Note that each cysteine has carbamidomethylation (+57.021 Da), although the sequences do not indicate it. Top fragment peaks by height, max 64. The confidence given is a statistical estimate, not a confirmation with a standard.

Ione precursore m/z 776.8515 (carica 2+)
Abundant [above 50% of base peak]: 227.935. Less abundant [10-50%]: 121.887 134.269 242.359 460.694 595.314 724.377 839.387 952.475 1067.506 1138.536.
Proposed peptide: NGNEADIDEGLYSR
How sure: 90%
Competing matches: none in contention
Elemental formula: C63H97N19O27 | Intensity explained: 46% | Bonds covered: 5 of 13 | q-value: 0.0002 | Observed mass: 1551.688 Da
Fragment assignments: 595.314 = y5, 839.387 = y7, 952.475 = y8, 1067.506 = y9, 1138.536 = y10

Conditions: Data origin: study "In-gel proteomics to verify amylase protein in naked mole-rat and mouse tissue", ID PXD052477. Species in the dataset: Mus musculus and Heterocephalus glaber. Sample details: extract: in-gel tryptic digest. The peptides come from proteins digested with trypsin. The instrument was Orbitrap Exploris 480, and the fragmentation method was HCD.